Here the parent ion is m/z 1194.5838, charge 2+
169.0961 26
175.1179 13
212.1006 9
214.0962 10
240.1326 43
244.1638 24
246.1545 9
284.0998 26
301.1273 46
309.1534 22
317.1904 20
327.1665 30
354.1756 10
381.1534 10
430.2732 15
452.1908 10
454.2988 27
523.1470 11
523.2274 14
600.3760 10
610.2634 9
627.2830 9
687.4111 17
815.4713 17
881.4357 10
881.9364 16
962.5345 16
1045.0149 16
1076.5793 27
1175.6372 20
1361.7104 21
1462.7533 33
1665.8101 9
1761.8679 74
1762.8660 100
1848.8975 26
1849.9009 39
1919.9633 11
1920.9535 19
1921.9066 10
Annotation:
169.0961  internal PA
175.1179  y1
212.1006  internal NP
240.1326  internal PAA
246.1545  y2
284.0998  b2-NH3
301.1273  b2
317.1904  y3
327.1665  internal PAAS
354.1756  internal NPAA
381.1534  b3-NH3
430.2732  y4
452.1908  b4-NH3
523.2274  b5-NH3
600.3760  y6
610.2634  b6-NH3
627.2830  b6
687.4111  y7
815.4713  y8
881.4357  y17 2+
881.9364  y17 2+ isotope
962.5345  y9
1076.5793  y10
1175.6372  y11
1361.7104  y13
1462.7533  y14
1761.8679  y17
1762.8660  y17 isotope
1848.8975  y18
1849.9009  y18 isotope
ID: WNPAASPSDTGEVNFQSGIIAAR
Estimated confidence: high
Competing matches: none in contention
PTMs: none
Elemental formula: C104H158N30O35
Intensity explained: 82%
Bond coverage: 15 of 22
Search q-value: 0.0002
Precursor neutral mass: 2387.153 Da
Residues whose order the peaks leave open: W1-N2, P3-A5, P7-D9, G11-E12, G18-I19

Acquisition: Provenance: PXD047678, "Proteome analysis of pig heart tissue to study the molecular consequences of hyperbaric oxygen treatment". Sample: Sus scrofa domesticus. The sample: material: heart tissue (left ventricle); treatment: control (normobaric ventilation); extract: Triton X-100 insoluble pellet (myofilaments). Protein digestion was performed with trypsin. Fragmentation: HCD; instrument: Q Exactive.